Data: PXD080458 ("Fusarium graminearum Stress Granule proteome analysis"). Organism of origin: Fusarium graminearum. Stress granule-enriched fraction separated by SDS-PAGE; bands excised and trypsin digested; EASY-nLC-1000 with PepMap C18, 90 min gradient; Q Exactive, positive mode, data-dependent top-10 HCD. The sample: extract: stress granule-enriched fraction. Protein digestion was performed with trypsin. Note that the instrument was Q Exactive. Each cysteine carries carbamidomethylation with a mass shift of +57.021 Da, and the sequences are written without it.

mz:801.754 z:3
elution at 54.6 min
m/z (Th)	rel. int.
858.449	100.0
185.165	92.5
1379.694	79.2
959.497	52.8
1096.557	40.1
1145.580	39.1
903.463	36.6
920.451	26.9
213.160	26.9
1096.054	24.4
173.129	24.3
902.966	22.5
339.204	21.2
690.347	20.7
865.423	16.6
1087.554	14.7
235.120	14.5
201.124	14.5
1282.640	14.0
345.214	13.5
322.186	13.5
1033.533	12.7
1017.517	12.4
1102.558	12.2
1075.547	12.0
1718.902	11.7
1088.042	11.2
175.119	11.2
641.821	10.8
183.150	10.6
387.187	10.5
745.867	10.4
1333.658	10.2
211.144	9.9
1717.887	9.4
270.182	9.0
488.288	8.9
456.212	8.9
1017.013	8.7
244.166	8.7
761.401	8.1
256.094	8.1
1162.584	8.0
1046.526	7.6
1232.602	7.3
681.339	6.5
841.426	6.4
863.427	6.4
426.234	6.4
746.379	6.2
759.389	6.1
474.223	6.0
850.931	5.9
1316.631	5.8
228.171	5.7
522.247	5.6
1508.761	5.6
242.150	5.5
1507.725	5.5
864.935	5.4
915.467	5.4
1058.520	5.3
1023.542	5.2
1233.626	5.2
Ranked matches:
#1 VIGTDLSPIQPHWTPPNVEFR (confidence 0.99)
Modified residues: none | Molecular formula: C111H167N29O31 | Explained intensity: 78% | From protein: Methyltransferase domain-containing protein (FUG_LOCUS187892, A0A2H3FCU3) | Location: 111-131 | Species: Gibberella zeae | Observed mass: 2402.240 Da
Explained peaks:
y(7) 858.449
a(2) 185.165
y(11) 1379.694
y(8) 959.497
y(19)^2 13C 1096.557
y(9) 1145.580
y(15)^2 13C 903.463
b(2) 213.160
y(19)^2 1096.054
int(LS-28) 173.129
y(15)^2 902.966
int(PIQ) 339.204
y(11)^2 690.347
y(19)-17^2 1087.554
int(PH) 235.120
int(LS) 201.124
y(10) 1282.640
y(2) 322.186
y(17)^2 13C 1017.517
y(14) 13C 1718.902
y(1) 175.119
y(10)^2 641.821
int(PI-28) 183.150
int(IGTD) 387.187
y(12)-17^2 745.867
int(PI) 211.144
y(14) 1717.887
b(3) 270.182
y(17)^2 1017.013
y(6) 761.401
y(11)-18^2 681.339
y(7)-17 841.426
int(SPIQ) 426.234
y(14)-17^2 850.931
int(PHWT) 522.247
int(IQ) 242.150
y(12) 1507.725
y(18)-18^2 1058.520